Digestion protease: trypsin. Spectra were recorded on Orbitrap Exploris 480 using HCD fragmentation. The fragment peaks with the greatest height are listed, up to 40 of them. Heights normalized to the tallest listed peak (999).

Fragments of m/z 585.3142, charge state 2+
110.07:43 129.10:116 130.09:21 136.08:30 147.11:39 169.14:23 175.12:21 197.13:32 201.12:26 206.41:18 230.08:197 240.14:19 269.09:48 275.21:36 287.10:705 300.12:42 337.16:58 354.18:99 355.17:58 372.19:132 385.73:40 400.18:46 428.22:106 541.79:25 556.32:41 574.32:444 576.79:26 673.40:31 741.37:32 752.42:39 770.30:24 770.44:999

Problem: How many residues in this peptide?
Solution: Residues: 11.

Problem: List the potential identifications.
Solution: DNGIPVPSDKK
Reliability: 99%

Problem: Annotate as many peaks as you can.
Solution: y1 147.11; y2 275.21; y5 574.32; y6 673.40; y7 770.44; y7(2+) 385.73; b2 230.08; b3 287.10; b4 400.18; y1-H2O 129.10; y1-NH3 130.09; y5-H2O 556.32; b3-H2O 269.09; a4 372.19; internal-PV-CO 169.14; internal-PV 197.13; internal-PSD 300.12; internal-PSDK 428.22

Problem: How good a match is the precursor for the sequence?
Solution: Error in ppm: +4.3 (calculated m/z 585.3117).

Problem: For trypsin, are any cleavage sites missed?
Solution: Number missed: 1, directly after K10.